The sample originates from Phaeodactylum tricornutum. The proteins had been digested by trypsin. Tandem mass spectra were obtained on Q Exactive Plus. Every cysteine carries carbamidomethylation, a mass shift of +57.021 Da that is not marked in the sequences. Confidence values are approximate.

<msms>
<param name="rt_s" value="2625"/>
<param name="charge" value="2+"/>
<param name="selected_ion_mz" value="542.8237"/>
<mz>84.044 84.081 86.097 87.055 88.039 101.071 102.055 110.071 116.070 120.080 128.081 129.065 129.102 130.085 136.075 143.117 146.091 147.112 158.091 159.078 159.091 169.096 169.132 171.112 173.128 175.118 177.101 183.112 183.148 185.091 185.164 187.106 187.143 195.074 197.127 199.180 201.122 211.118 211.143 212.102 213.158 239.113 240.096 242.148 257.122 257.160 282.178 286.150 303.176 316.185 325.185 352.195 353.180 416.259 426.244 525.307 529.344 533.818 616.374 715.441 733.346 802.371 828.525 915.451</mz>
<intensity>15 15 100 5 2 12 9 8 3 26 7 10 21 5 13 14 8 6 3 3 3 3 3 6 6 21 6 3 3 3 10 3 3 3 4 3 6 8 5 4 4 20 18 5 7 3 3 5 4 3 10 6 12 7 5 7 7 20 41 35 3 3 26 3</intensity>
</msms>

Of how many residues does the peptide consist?
9 residues.

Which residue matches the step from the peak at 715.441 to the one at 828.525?
Observed difference: 113.084. Matching residue: leucine or isoleucine (L/I). Residue mass: 113.084.

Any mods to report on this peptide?
No, none.

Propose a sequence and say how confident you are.
- QQIVSLLQR (90%)

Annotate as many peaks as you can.
84.044 (Imm-Q-NH3), 86.097 (Imm-L/I), 101.071 (a1), 158.091 (y1-NH3), 169.096 (internal VS-H2O), 173.128 (internal SL-CO), 175.118 (y1), 183.112 (internal SL-H2O), 185.164 (internal IV-CO), 187.106 (internal VS), 201.122 (internal SL), 213.158 (internal IV), 239.113 (b2-H2O), 240.096 (b2-NH3), 242.148 (internal QI), 257.122 (b2), 286.150 (y2-NH3), 303.176 (y2), 352.195 (b3-H2O), 353.180 (b3-NH3), 416.259 (y3), 529.344 (y4), 533.818 (precursor-H2O²⁺), 616.374 (y5), 715.441 (y6), 828.525 (y7)

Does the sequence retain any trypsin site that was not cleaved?
No, none.

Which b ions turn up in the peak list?
b2.

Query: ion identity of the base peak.
The signal at m/z 86.097 corresponds to Imm-L/I, namely the immonium ion of leucine or isoleucine.